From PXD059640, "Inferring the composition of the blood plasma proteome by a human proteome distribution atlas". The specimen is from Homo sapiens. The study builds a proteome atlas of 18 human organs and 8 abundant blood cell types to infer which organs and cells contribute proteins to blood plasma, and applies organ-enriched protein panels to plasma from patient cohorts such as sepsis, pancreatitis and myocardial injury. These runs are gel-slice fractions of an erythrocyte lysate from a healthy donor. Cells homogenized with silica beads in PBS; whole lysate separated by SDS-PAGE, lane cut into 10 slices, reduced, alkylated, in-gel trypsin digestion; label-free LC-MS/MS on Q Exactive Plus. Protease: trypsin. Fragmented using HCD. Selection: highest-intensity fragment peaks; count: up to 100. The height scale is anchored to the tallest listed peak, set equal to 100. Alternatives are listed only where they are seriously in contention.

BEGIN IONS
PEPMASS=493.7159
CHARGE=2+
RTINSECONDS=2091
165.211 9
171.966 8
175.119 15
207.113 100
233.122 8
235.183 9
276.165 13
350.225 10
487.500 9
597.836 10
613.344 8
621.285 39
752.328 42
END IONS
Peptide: SFMSEETR (high)
Molecular formula: C40H63N11O16S | Precursor error: -0.3 ppm | Explained intensity: 75% | Cleavages seen: 4 of 7 | Protein: SEC14-like protein 4 (SEC14L4, Q9UDX3) | Location: 207-214 | Organism: Homo sapiens | Observed mass: 985.417 Da
Peak assignments:
y1 175.119
a2 207.113
y2 276.165
y5 621.285
y6 752.328